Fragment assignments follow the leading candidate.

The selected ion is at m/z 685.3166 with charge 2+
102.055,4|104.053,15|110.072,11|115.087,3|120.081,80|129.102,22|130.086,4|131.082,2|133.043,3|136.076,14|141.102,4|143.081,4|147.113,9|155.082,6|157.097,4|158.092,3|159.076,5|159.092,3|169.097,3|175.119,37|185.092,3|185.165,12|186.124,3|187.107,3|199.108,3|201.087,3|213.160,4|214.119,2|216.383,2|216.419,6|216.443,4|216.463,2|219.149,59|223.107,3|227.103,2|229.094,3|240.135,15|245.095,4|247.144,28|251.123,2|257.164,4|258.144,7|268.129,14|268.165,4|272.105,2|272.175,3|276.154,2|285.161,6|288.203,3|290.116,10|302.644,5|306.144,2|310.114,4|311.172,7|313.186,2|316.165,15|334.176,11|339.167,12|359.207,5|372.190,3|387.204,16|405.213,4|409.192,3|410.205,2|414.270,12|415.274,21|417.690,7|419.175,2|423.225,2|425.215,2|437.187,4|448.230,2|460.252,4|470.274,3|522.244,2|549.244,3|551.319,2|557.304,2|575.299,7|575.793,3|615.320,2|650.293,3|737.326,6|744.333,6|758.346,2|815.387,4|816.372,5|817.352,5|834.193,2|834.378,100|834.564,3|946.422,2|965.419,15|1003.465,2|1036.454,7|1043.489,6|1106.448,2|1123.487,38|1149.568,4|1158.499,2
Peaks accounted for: {"imm. M": 104.053, "imm. F": 120.081, "internal SA-CO": 131.082, "imm. C(cam)": 133.043, "internal PS-CO": 157.097, "y1-NH3": 158.092, "internal SA": 159.076, "internal VS-H2O": 169.097, "y1": 175.119, "internal PS": 185.092, "internal VS": 187.107, "a2": 219.149, "internal VSA-H2O": 240.135, "b2": 247.144, "internal VSA": 258.144, "internal SAM-H2O": 272.105, "internal SAM": 290.116, "b3-H2O": 316.165, "b3": 334.176, "y3-NH3": 372.190, "b4-H2O": 387.204, "b4": 405.213, "y7++": 417.690, "y4": 549.244, "y5": 650.293, "y6": 737.326, "y7-H2O": 816.372, "y7-NH3": 817.352, "y7": 834.378, "y8": 965.419, "y9": 1036.454, "y10": 1123.487}
Peptide call: FVSAMPSTC[+57.0215]VDR, very strong, 99%
Modifications: carbamidomethylation on C9; Calculated monoisotopic mass: 1368.6166 Da; Intensity explained: 61%; Cleavages seen: 8 of 11

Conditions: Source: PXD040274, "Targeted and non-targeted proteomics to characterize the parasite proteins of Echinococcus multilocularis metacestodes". Taxonomy: Echinococcus multilocularis. Experimental condition: material: metacestode vesicle tissue; method: nanoLC C18, Q Exactive, data-dependent label-free. Protein digestion was performed with trypsin. For these spectra the fragmentation method was HCD.